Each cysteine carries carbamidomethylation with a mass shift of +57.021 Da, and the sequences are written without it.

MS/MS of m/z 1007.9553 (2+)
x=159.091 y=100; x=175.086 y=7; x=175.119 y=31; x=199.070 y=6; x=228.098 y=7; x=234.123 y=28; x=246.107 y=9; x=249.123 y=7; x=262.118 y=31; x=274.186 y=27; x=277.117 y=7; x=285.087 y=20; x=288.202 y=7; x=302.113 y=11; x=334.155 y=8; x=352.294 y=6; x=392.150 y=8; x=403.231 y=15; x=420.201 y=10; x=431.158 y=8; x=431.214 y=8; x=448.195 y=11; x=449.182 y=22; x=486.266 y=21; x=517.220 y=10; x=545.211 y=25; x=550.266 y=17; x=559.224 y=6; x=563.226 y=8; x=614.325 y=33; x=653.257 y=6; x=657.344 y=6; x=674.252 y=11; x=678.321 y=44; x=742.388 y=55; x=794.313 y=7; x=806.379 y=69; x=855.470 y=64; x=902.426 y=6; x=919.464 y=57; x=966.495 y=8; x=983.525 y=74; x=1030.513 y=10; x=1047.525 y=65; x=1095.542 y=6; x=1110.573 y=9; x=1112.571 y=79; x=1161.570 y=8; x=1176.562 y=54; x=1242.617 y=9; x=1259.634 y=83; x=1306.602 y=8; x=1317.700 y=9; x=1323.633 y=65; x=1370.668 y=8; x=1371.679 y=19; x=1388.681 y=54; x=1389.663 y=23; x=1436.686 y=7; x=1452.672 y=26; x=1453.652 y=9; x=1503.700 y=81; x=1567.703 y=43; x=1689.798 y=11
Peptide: GGFWDEFEQLQQM[Oxidation]EVR
Confidence: 0.99
Other possibilities: none
Chemical formula: C89H127N23O29S
From protein: Tyrosine-protein phosphatase non-receptor type (MEDL_4107, A0A8S3PZ24)
Taxon: Mytilus edulis
Observed mass: 2013.896 Da
Identified fragments: imm W = 159.09, y10-CH4SO = 1259.63, y12-CH4SO = 1503.70, y9-CH4SO = 1112.57, y8-CH4SO = 983.53, y6 = 806.38, y8 = 1047.53, y10 = 1323.63, y7-CH4SO = 855.47, y7 = 919.46, y11-CH4SO = 1388.68, y9 = 1176.56, y5 = 678.32, y12 = 1567.70, y5-CH4SO = 614.33, y1 = 175.12, b3 = 262.12, a3 = 234.12, y2 = 274.19, y11 = 1452.67, b5-H2O = 545.21, FWD internal = 449.18, y4-CH4SO = 486.27, y4 = 550.27, y3 = 403.23, b4 = 448.20, WD internal = 302.11, b6-H2O = 674.25, a4 = 420.20, y10-NH3 = 1306.60, WDE internal = 431.16, FW internal = 334.16, b5 = 563.23, EF internal = 277.12, EF-CO internal = 249.12, y7-NH3 = 902.43

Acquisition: In terms of species, the sample is from Mytilus edulis. Enzyme used for proteolysis: trypsin. Source instrument: Q Exactive.